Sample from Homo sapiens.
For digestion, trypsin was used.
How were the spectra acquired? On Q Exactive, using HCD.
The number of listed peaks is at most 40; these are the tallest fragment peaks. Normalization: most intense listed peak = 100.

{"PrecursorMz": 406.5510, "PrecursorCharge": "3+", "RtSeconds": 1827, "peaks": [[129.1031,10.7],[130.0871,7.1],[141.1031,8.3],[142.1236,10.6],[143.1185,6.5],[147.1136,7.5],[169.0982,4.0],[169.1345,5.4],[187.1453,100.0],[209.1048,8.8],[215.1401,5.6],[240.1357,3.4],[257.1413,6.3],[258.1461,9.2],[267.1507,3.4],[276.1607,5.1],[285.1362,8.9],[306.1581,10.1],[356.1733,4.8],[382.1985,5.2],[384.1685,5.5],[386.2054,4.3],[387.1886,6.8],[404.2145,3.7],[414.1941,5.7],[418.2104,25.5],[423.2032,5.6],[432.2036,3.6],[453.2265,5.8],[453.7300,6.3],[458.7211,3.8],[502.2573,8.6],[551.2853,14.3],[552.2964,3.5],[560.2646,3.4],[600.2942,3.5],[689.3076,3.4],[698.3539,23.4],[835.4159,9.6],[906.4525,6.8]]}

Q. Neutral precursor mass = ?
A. The m/z less the proton mass (1.00728), all multiplied by 3, is 1216.631 Da.

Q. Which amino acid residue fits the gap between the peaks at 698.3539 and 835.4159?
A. The two peaks differ by 137.0620; this matches histidine (H), residue mass 137.0589.

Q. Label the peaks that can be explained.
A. a2 at 187.1453, y6++ at 418.2104, y5 at 698.3539, y4 at 551.2853, y1-H2O at 129.1031, int(PAH) at 306.1581, y6 at 835.4159, y2-H2O at 258.1461, int(HF) at 285.1362, int(AH) at 209.1048, y8++ at 502.2573, int(PA-CO) at 141.1031, y1 at 147.1136, y1-NH3 at 130.0871, y3-NH3 at 387.1886, y7 at 906.4525, int(HF-CO) at 257.1413, y7++ at 453.7300, int(PAHF) at 453.2265, int(FFQ) at 423.2032, b2 at 215.1401, int(AHF) at 356.1733, y3-H2O at 386.2054, int(PA) at 169.0982, y3 at 404.2145, int(HFF) at 432.2036, int(PAHFF) at 600.2942, int(HFFQ) at 560.2646

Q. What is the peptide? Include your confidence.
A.
#1 TIPAHFFQEK (0.99)

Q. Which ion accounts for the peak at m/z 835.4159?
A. The m/z 835.4159 peak is y6, meaning the last 6 residues (HFFQEK), charge 1+.

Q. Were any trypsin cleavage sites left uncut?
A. Missed sites: 0.

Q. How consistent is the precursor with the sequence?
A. m/z calculated: 406.5486. Resulting error: +5.8 ppm.